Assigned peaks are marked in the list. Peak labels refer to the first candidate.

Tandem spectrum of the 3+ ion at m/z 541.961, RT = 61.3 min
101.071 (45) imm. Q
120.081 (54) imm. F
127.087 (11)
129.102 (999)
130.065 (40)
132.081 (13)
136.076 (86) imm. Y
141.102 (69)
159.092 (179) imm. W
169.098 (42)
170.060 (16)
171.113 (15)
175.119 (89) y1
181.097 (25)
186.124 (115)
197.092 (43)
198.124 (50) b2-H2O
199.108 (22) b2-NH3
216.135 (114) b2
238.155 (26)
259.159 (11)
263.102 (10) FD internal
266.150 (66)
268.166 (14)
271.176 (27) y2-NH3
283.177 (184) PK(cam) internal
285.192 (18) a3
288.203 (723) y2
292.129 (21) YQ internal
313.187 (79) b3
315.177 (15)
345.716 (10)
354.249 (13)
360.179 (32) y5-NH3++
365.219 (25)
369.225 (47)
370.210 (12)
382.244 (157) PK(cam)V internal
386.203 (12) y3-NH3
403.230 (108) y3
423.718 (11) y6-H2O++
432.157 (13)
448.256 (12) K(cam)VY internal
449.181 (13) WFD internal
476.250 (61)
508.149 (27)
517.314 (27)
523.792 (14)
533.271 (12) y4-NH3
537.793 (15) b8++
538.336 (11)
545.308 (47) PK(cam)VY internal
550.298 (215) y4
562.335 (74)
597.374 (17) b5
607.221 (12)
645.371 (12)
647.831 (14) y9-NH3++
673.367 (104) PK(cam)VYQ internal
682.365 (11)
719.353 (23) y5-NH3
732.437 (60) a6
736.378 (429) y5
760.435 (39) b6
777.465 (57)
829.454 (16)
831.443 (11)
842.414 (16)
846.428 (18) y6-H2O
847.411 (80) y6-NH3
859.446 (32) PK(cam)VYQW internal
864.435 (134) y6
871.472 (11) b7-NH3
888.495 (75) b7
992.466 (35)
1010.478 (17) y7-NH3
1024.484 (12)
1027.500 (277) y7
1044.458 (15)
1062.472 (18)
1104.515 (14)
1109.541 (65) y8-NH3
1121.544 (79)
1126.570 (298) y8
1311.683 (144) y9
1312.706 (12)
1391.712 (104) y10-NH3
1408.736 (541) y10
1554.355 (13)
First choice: SKPK(cam)VYQWFDLR
Match confidence: 90%
Formula: C77H114N20O19; Matched intensity: 69%; Neutral mass: 1622.861 Da

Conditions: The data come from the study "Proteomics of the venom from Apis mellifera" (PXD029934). The sample was sourced from Apis mellifera. Crude venom squeezed from glands and reservoirs into water; reduced, alkylated, trypsin-digested, desalted on C18; nano-LC on Acclaim PepMap C18 (123 min gradient) with Q Exactive HF-X, label-free data-dependent acquisition. Experimental condition: material: crude venom. Proteins were subjected to digestion with trypsin. Mass spectrometer used: Q Exactive HF-X.